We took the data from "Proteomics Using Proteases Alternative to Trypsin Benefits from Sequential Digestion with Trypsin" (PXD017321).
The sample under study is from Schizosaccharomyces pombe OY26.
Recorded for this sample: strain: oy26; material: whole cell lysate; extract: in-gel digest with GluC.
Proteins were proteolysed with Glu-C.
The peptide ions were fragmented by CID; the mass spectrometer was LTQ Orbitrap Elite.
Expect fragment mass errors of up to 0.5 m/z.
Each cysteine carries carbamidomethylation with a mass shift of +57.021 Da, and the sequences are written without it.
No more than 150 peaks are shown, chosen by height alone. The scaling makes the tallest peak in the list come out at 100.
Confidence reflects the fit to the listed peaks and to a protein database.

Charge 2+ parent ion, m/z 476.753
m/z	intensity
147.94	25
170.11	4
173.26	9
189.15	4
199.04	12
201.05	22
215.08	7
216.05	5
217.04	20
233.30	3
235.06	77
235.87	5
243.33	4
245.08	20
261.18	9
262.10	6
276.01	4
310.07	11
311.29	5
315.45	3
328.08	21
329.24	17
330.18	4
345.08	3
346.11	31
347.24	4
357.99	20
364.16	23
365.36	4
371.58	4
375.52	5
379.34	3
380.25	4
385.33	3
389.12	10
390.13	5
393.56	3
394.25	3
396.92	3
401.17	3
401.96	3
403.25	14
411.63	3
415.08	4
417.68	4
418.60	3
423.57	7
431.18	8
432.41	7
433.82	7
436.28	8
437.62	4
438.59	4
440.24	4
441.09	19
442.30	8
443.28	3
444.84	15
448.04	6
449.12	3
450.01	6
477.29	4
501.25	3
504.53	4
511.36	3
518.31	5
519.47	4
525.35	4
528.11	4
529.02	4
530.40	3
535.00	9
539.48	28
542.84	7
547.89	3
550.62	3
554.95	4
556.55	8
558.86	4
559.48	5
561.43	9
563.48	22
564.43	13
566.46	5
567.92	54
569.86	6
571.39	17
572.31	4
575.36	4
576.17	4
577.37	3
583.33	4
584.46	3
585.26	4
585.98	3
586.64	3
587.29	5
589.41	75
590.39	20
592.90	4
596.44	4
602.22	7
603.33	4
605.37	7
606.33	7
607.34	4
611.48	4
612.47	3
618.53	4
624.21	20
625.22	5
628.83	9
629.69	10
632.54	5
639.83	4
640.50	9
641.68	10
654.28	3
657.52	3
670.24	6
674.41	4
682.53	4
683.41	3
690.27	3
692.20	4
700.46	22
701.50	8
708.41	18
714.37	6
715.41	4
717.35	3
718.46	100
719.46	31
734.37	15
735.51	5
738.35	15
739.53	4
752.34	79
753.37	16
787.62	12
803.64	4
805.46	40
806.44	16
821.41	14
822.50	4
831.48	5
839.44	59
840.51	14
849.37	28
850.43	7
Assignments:
y(1): 147.94
y(2): 235.06
y(3): 364.16
y(5): 624.21
y(6): 752.34
y(7): 839.44
b(2): 201.05
b(3): 329.24
b(5): 589.41
b(6): 718.46
b(7): 805.46
y(3)-H2O: 346.11
y(6)-H2O: 734.37
y(7)-H2O: 821.41
b(5)-H2O: 571.39
b(6)-H2O: 700.46
a(5): 561.43
b(5) isotope: 590.39
y(5) isotope: 625.22
b(6)-H2O isotope: 701.50
b(6) isotope: 719.46
y(6)-H2O isotope: 735.51
y(6) isotope: 753.37
b(7) isotope: 806.44
y(7)-H2O isotope: 822.50
y(7) isotope: 840.51
Candidate sequences:
1. LSKFIESE: 99%
Modified residues: none
Molecular formula: C43H69N9O15
Theoretical neutral mass: 951.4913 Da
From protein: Mitochondrial import inner membrane translocase subunit tim8 (tim8, Q09783)
Order taken from the database: F4-I5